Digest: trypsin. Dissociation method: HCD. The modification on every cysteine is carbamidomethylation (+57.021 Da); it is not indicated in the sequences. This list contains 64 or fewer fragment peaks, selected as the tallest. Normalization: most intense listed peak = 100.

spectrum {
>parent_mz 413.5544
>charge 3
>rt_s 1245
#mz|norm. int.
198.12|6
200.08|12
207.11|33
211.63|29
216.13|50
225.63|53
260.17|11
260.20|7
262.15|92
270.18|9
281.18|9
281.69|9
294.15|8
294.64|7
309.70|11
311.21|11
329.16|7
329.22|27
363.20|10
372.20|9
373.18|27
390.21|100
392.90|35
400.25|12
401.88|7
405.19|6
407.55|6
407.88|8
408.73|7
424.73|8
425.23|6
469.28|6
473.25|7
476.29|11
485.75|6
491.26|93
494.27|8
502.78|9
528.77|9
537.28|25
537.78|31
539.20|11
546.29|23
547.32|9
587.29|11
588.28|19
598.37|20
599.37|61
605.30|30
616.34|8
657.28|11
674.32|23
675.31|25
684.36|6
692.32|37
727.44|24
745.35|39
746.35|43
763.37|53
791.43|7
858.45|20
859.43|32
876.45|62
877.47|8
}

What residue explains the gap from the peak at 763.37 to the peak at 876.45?
The step is 113.08; leucine or isoleucine (L/I) has residue mass 113.08 and matches it.

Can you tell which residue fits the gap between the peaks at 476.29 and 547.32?
The spacing comes out at 71.03. That corresponds to alanine (A), residue mass 71.04.

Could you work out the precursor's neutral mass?
A neutral mass of 1237.641 Da follows from (m/z − 1.00728) × 3.

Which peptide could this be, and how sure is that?
FSKIASNTQSR - firm, 99%

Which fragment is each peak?
internal-SK-18 = 198.12 | a2 = 207.11 | internal-SK = 216.13 | y2 = 262.15 | y5-18^2+ = 294.15 | y5-17^2+ = 294.64 | internal-SKI-18 = 311.21 | internal-SKI = 329.22 | b3 = 363.20 | y3-18 = 372.20 | y3-17 = 373.18 | y3 = 390.21 | internal-SKIA = 400.25 | parent-18^3+ = 407.55 | parent-17^3+ = 407.88 | b8^2+ = 425.23 | y4-18 = 473.25 | b4 = 476.29 | y4 = 491.26 | y9-17^2+ = 494.27 | y9^2+ = 502.78 | y10-18^2+ = 537.28 | y10-17^2+ = 537.78 | y10^2+ = 546.29 | b5 = 547.32 | y5-18 = 587.29 | y5-17 = 588.28 | y5 = 605.30 | b6-18 = 616.34 | y6-18 = 674.32 | y6-17 = 675.31 | y6 = 692.32 | y7-18 = 745.35 | y7-17 = 746.35 | y7 = 763.37 | y8-18 = 858.45 | y8-17 = 859.43 | y8 = 876.45

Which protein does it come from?
Chitinase-3-like protein 1 (CHI3L1, P36222), residues 106 to 116.

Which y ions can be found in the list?
y2, y3, y4, y5, y6, y7, y8, y9 and y10.

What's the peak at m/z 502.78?
The ion at m/z 502.78 is y9^2+, corresponding to the last 9 residues (KIASNTQSR), charge 2+.

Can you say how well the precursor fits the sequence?
Theoretical m/z = 413.5544, thus error = -0.1 ppm.